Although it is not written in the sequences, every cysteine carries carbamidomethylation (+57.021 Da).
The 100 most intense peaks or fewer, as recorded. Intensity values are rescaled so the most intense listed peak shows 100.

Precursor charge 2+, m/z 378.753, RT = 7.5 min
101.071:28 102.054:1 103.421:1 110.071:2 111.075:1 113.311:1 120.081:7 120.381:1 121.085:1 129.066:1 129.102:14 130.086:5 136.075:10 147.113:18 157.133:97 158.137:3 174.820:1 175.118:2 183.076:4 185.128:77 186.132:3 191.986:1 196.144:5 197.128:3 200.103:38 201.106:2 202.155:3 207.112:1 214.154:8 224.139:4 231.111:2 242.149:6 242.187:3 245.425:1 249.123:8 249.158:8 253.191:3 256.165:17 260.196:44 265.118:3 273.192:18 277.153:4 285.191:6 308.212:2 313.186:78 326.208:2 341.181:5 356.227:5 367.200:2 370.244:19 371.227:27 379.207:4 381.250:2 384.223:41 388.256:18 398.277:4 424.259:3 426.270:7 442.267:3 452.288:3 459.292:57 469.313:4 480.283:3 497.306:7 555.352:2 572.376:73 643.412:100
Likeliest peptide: IAQAILK (highly likely, 95%)
Modifications: none
Share of listed intensity explained: 70%
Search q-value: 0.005
Order taken from the database: none
Matched peaks: 101.071 is immonium Q | 129.102 is y1-H2O | 130.086 is y1-NH3 | 147.113 is y1 | 157.133 is a2 | 158.137 is a2 M+1 | 185.128 is b2 | 186.132 is b2 M+1 | 200.103 is internal AQ | 201.106 is internal AQ M+1 | 242.187 is y2-H2O | 260.196 is y2 | 285.191 is a3 | 313.186 is b3 | 356.227 is a4 | 367.200 is b4-NH3 | 384.223 is b4 | 426.270 is internal QAIL | 469.313 is a5 | 480.283 is b5-NH3 | 497.306 is b5 | 555.352 is y5-NH3 | 572.376 is y5 | 643.412 is y6

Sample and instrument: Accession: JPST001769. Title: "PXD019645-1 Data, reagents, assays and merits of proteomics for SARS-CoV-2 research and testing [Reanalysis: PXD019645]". For digestion, trypsin was used. Analysis was carried out on Orbitrap Fusion Lumos.